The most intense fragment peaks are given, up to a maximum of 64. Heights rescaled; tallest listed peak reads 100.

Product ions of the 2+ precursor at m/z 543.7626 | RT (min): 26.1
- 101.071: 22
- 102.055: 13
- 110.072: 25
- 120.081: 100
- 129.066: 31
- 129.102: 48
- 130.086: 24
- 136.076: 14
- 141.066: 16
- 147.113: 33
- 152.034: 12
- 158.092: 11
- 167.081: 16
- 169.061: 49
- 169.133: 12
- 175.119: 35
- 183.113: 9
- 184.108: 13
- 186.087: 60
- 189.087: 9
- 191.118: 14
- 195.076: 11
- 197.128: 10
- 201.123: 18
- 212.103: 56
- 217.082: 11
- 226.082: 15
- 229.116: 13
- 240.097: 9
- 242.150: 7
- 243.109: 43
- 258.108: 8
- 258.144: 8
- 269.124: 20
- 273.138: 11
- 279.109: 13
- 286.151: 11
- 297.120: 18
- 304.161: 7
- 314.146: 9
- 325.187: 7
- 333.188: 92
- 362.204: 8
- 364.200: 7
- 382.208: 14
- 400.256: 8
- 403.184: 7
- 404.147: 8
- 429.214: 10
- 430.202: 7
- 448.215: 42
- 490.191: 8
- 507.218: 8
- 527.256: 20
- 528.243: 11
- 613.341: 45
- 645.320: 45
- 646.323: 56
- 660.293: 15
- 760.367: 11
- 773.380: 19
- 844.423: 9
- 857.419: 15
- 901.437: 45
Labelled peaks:
- 175.119: y1
- 333.188: y3
- 448.215: y4
- 273.138: y5^2+
- 660.293: y6
- 773.380: y7
- 844.423: y8
- 901.437: y9
- 186.087: b2
- 243.109: b3
- 314.146: b4
- 430.202: y4-H2O
- 527.256: y5-H2O
- 528.243: y5-NH3
- 169.061: b2-NH3
- 226.082: b3-NH3
- 297.120: b4-NH3
- 158.092: a2
- 286.151: a4
- 242.150: int(GAL)
- 101.071: Q immonium
Assignment: GQGALDPN[Deamidated]GTR (high)
Formula: C43H71N15O18; Mass error: +0.5 ppm; Matched intensity: 40%; Cleavages seen: 8 of 10; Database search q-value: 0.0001; Organism: Homo sapiens; Residues the ladder does not order: G1-Q2, G9-T10

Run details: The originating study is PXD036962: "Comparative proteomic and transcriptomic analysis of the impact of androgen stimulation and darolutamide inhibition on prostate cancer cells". The material is from Homo sapiens. The sample: strain: VCaP; material: prostate cancer cell line. For digestion, trypsin was used. Fragmentation: HCD; instrument: Q Exactive Plus.